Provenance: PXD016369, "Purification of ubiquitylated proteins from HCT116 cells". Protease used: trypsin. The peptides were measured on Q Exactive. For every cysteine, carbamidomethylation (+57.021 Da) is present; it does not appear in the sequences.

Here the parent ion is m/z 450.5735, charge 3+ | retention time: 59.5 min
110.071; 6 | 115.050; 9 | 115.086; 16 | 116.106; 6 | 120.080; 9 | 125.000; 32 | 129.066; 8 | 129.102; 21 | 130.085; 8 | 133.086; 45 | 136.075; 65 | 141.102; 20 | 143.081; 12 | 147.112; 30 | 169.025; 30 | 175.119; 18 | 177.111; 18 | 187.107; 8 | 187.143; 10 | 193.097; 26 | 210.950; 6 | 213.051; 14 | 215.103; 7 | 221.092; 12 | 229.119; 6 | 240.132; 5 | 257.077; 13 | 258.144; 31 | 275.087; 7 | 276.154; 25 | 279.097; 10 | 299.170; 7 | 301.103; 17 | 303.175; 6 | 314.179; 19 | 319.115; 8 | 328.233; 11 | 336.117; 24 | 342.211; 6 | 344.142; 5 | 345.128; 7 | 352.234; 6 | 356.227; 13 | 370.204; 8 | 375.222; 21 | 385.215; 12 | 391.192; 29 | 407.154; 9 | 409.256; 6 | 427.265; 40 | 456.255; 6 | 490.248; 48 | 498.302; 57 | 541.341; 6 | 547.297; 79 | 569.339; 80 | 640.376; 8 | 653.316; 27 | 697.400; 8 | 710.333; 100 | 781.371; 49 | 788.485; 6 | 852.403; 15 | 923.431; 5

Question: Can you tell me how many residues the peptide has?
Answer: 12 residues.

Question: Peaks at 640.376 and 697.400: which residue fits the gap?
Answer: Observed difference: 57.024. Matching residue: glycine (G). Residue mass: 57.021.

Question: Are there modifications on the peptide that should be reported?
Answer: Yes, modified as follows: a diglycine remnant of ubiquitin on K1.

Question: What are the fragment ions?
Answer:
- 115.086: AA-CO internal
- 129.066: AG internal
- 129.102: y1-H2O+
- 130.085: y1-NH3+
- 136.075: immonium Y
- 143.081: AA internal
- 147.112: y1+
- 187.107: DV-CO internal
- 193.097: GY-CO internal
- 215.103: DV internal
- 221.092: GY internal
- 229.119: VE internal
- 258.144: y2-H2O+
- 276.154: y2+
- 279.097: YD internal
- 314.179: b2+
- 336.117: GYD internal
- 344.142: DVE internal
- 375.222: y3+
- 391.192: y7++
- 407.154: AGYD internal
- 409.256: b3-H2O+
- 427.265: b3+
- 490.248: y4+
- 498.302: b4+
- 541.341: a5+
- 569.339: b5+
- 640.376: b6+
- 653.316: y5+
- 697.400: b7+
- 710.333: y6+
- 781.371: y7+
- 852.403: y8+
- 923.431: y9+

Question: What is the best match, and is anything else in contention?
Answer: K(+114.04)ALAAAGYDVEK
Conf.: 0.99

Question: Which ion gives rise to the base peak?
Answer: m/z 710.333 is due to y6+, that is, the last 6 residues (GYDVEK), charge 1+.

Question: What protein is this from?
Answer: Histone H1.4 (H1-4, P10412), residues 64 to 75 (other genes whose proteins hold it: 4).

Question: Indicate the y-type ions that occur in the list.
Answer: y1, y2, y3, y4, y5, y6, y7, y8 and y9.

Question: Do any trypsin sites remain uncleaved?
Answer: There are none.